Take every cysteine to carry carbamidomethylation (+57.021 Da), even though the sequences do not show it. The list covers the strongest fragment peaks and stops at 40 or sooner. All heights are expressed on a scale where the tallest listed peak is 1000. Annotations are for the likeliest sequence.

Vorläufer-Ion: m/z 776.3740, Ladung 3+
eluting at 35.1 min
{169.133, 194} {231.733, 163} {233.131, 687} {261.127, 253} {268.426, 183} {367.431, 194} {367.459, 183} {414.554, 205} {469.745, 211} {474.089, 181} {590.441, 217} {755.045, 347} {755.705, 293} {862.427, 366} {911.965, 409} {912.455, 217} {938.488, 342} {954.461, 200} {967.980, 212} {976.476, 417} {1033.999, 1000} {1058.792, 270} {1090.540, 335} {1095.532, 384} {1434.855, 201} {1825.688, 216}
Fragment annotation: y7 = 938.488 | y7++ = 469.745 | y14++ = 862.427 | y15++ = 911.965 | y16++ = 976.476 | y17++ = 1033.999 | y18++ = 1090.540 | b2 = 261.127 | y16-NH3++ = 967.980 | a2 = 233.131 | precursor-CH4SO+++ = 755.045
Best match: M[Oxidation]LDEVQALRDSDCRFLQSK - probable
PTMs: oxidation on M1; Chemical formula: C96H159N29O34S2; Calculated mass: 2326.1046 Da; Explained intensity: 58%; Cleavages seen: 6 of 18; Source protein: Phospholipid/glycerol acyltransferase (Fjoh_0833, A5FLQ1); Location: 302-320

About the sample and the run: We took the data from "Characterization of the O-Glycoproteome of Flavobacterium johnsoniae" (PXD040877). Organism of origin: Flavobacterium johnsoniae UW101. Conditions of this sample: strain: UW101; extract: SDS-PAGE gel bands, trypsin digest. The protease used was trypsin. The data come from Orbitrap Fusion Lumos.